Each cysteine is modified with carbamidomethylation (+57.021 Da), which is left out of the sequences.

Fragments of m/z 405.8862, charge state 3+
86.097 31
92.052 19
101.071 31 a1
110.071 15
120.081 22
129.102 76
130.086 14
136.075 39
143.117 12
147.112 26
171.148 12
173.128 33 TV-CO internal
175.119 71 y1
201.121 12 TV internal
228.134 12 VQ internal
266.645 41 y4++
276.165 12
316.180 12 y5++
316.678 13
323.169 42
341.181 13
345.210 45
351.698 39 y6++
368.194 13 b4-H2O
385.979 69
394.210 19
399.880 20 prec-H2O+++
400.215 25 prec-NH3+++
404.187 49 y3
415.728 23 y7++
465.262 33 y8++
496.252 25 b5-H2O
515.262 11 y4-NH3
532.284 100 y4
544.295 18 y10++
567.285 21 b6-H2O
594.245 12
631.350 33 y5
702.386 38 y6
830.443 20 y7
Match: QGTVQAVKNDR
Probability: 99%
Modifications: none; Theoretical neutral mass: 1214.6367 Da; Error: +0.0 ppm; Measured neutral mass: 1214.637 Da; Order not fixed by the main ion series: G2-T3, N9-D10

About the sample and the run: Seawater sequentially filtered (10, 3, 0.2 µm); 0.2 µm filter proteins extracted, TCA precipitated, SDS-PAGE separated into 20 gel slices, in-gel trypsin digestion; label-free LC-MS/MS on Q Exactive. Sample conditions: organism: bacterioplankton community (unclassified bacteria); material: seawater, 0.2-3 µm filter fraction (free-living bacteria); setting: coastal North Sea, 1 m depth, spring phytoplankton bloom; time: sampling day 7; time of day: 9 pm (late); fraction: gel slice 19. For digestion, trypsin was used. Acquisition details: instrument Q Exactive, fragmentation HCD.